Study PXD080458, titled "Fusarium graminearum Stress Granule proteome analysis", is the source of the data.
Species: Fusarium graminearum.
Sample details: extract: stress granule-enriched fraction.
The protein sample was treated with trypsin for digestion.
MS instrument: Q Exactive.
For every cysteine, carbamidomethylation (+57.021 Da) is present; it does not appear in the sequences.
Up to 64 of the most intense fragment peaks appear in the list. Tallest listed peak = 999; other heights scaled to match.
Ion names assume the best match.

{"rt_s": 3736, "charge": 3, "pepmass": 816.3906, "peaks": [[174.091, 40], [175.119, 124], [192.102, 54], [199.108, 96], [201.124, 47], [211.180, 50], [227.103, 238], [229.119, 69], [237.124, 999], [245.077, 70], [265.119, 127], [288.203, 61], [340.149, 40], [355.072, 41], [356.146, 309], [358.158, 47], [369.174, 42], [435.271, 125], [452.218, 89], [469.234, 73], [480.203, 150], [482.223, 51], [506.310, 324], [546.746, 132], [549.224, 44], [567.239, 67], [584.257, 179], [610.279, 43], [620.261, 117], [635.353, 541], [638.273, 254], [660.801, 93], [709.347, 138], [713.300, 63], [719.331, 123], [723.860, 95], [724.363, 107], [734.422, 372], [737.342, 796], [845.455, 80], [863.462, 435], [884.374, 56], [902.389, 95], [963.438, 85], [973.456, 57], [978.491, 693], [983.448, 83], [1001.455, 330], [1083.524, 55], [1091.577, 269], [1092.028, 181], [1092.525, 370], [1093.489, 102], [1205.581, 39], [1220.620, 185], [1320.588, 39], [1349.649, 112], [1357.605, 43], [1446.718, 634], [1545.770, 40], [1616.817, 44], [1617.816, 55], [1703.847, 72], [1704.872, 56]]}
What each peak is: [(175.119, "y1"), (199.108, "int. PE-CO"), (201.124, "int. LD-CO"), (227.103, "int. PE"), (229.119, "int. LD"), (237.124, "a2"), (245.077, "int. DE"), (265.119, "b2"), (288.203, "y2"), (356.146, "int. PEE"), (435.271, "y3"), (469.234, "int. PEEL"), (480.203, "int. PGMGH"), (506.310, "y4"), (567.239, "int. PGMGHS"), (584.257, "int. PEELD"), (635.353, "y5"), (713.300, "int. PEELDE"), (723.860, "y12 2+"), (724.363, "y12 2+ M+1"), (734.422, "y6"), (845.455, "y7-H2O"), (863.462, "y7"), (884.374, "b9-H2O"), (902.389, "b9"), (973.456, "a10"), (978.491, "y8"), (983.448, "b10-H2O"), (1001.455, "b10"), (1083.524, "y20-NH3 2+"), (1091.577, "y9"), (1092.028, "y20 2+"), (1092.525, "y20 2+ M+1"), (1220.620, "y10"), (1349.649, "y11"), (1446.718, "y12"), (1545.770, "y13"), (1616.817, "y14"), (1617.816, "y14 M+1"), (1703.847, "y15")]
Peptide: TYPGMGHSAVPEELDEVEAFLR
Conf.: 0.99
Alternatives: -
Calculated mass: 2446.1475 Da | Cleavages seen: 16 of 21 | Protein: Acyl-protein thioesterase 1 (FGRAMPH1_01T20223, Q4I8Q4) | Protein's organism: Gibberella zeae